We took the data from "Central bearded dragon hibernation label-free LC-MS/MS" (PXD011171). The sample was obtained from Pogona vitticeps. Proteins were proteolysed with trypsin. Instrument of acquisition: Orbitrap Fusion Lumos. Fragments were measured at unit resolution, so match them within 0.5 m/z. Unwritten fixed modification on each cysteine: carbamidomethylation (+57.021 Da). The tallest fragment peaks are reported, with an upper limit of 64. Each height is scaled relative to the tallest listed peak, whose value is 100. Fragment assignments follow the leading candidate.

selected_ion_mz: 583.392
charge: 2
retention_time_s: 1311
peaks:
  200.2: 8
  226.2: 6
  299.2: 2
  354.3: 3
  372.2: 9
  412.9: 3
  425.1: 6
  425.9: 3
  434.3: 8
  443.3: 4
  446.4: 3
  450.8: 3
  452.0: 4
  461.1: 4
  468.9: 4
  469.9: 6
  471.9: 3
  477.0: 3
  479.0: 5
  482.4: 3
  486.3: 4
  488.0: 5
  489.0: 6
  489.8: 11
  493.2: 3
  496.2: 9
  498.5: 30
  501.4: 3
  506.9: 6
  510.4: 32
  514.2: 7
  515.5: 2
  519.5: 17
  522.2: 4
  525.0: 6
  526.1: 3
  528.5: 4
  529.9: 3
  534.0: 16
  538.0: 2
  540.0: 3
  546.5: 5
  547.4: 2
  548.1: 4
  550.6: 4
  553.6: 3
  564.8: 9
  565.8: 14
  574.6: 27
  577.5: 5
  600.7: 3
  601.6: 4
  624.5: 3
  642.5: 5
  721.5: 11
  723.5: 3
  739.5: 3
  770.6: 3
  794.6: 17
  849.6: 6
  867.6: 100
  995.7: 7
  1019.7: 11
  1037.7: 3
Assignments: y3 +KPK 372.2 | y4 +A 443.3 | y8 867.6 | y8^2 434.3 | y9 +K 995.7 | y9^2 498.5 | b3 +AVK 299.2 | b7 723.5 | b8 +A 794.6 | b10 +KP 1019.7 | b10^2 510.4 | y2-H2O 226.2 | y3-H2O 354.3 | y8-H2O 849.6 | b6-H2O 577.5 | parent-H2O^2 574.6
Peptide: AVKAKPKAKPK (confidence 98%)
Chemical formula: C54H100N16O12 | Theoretical neutral mass: 1164.7707 Da | Share of listed intensity explained: 52% | Backbone bonds with an ion: 5 of 10 | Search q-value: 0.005 | Precursor neutral mass: 1164.769 Da